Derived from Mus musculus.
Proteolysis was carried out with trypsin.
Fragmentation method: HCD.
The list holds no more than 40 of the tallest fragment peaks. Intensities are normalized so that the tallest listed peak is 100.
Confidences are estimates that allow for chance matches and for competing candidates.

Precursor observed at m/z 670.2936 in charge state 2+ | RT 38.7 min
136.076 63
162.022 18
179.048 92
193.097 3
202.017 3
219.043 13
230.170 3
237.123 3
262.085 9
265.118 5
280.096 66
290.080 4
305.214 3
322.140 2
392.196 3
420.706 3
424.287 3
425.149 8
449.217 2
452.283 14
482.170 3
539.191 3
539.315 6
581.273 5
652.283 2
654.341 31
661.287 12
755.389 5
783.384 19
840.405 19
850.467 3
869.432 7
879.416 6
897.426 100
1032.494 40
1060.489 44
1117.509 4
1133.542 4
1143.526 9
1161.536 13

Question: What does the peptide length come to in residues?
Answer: The peptide has 9 residues.

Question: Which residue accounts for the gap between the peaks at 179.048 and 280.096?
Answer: That is a gap of 101.048, so it matches threonine (T) (residue mass 101.048).

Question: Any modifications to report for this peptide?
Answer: Yes, the peptide bears a TMTpro tag on the N-terminus and carbamidomethylation on C9.

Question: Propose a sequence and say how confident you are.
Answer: [+304.2071]-FSDEGGYTC[+57.0215]
Match probability: 0.99

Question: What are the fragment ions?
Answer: y1 179.05, y2 280.10, b1 452.28, b2 539.32, b3 654.34, b4 783.38, b5 840.41, b6 897.43, b7 1060.49, b8 1161.54, y2-H2O 262.09, y3-H2O 425.15, y4-H2O 482.17, y5-H2O 539.19, b6-H2O 879.42, b8-H2O 1143.53, a1 424.29, a4 755.39, a6 869.43, a7 1032.49, a8 1133.54, precursor-H2O^2 661.29, internal YT-CO 237.12, internal YT 265.12, internal GYT 322.14, imm. Y 136.08, cleaved tag 305.21

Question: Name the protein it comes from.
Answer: Myelin-oligodendrocyte glycoprotein (Mog, Q61885), residues 118 to 126.

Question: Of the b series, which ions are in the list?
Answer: b1, b2, b3, b4, b5, b6, b7 and b8.